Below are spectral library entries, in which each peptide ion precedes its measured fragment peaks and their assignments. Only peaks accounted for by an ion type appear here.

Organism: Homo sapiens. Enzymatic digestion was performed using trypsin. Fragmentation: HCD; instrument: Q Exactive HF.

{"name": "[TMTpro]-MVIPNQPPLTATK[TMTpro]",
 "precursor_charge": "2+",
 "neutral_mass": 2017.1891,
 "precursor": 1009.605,
 "msms": {"212.103": [5, "internal PN"],"305.215": [9, "tag ion"],"308.197": [3, "internal PPL"],"340.162": [10, "internal PNQ"],"408.260": [9, "a1"],"409.243": [3, "internal PPLT"],"436.256": [49, "b1"],"437.219": [2, "internal PNQP"],"451.321": [17, "y1"],"480.283": [3, "internal PPLTA"],"507.329": [10, "a2"],"516.325": [9, "y7²⁺"],"535.324": [100, "b2"],"552.369": [17, "y2"],"581.331": [2, "internal PPLTAT"],"620.414": [13, "a3"],"623.406": [16, "y3"],"647.352": [3, "internal PNQPPL"],"648.409": [95, "b3"],"724.454": [15, "y4"],"837.540": [3, "y5"],"859.505": [7, "b5"],"916.577": [2, "y6-H2O"],"934.592": [14, "y6"],"959.572": [3, "a6"],"987.561": [15, "b6"],"1013.634": [7, "y7-H2O"],"1031.645": [71, "y7"],"1141.699": [2, "y8-H2O"],"1142.680": [7, "y8-NH3"],"1159.703": [2, "y8"],"1273.753": [2, "y9"],"1352.793": [3, "y10-H2O"],"1353.776": [5, "y10-NH3"],"1370.799": [26, "y10"],"1483.887": [2, "y11"]}}
ID confidence: 99%

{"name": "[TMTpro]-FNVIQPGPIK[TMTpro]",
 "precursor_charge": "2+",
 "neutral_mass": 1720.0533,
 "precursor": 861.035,
 "msms": {"155.082": [2, "internal PG"],"186.124": [1, "internal NV-CO"],"214.119": [2, "internal NV"],"305.215": [11, "tag ion"],"327.202": [2, "internal NVI"],"424.288": [8, "a1"],"451.320": [36, "y1"],"452.283": [18, "b1"],"538.332": [4, "a2"],"564.405": [2, "y2"],"566.327": [34, "b2"],"637.401": [18, "a3"],"661.460": [24, "y3"],"665.396": [46, "b3"],"718.479": [19, "y4"],"750.485": [5, "a4"],"778.480": [40, "b4"],"815.533": [100, "y5"],"878.545": [6, "a5"],"889.516": [1, "b5-NH3"],"906.538": [40, "b5"],"926.567": [22, "y6-NH3"],"943.592": [4, "y6"],"1056.675": [5, "y7"],"1060.612": [3, "b7"],"1155.740": [2, "y8"],"1269.781": [2, "y9"]}}
ID confidence: 99%

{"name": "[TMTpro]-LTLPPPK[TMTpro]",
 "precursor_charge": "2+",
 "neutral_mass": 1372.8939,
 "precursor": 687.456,
 "msms": {"195.113": [3, "internal PP"],"305.215": [15, "tag ion"],"371.743": [2, "y4²⁺"],"390.304": [13, "a1"],"418.299": [29, "b1"],"451.321": [26, "y1"],"491.353": [3, "a2"],"501.336": [9, "b2-H2O"],"519.347": [46, "b2"],"548.374": [37, "y2"],"604.437": [13, "a3"],"614.421": [15, "b3-H2O"],"632.431": [43, "b3"],"645.427": [50, "y3"],"729.485": [6, "b4"],"742.480": [100, "y4"],"855.564": [3, "y5"],"956.612": [2, "y6"]}}
ID confidence: 99%

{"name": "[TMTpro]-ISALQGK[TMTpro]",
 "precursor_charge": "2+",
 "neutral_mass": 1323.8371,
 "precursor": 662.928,
 "msms": {"272.161": [3, "internal SAL"],"305.215": [60, "tag ion"],"390.304": [50, "a1"],"418.299": [100, "b1"],"451.321": [38, "y1"],"487.320": [5, "b2-H2O"],"505.331": [42, "b2"],"508.342": [78, "y2"],"548.373": [17, "a3"],"558.358": [13, "b3-H2O"],"576.369": [58, "b3"],"618.389": [4, "y3-H2O"],"619.374": [16, "y3-NH3"],"636.402": [45, "y3"],"654.415": [8, "p-NH3²⁺"],"689.453": [53, "b4"],"749.486": [27, "y4"],"789.517": [8, "a5"],"817.511": [40, "b5"],"820.523": [20, "y5"],"874.534": [14, "b6"],"890.525": [5, "y6-NH3"],"907.556": [56, "y6"]}}
ID confidence: 99%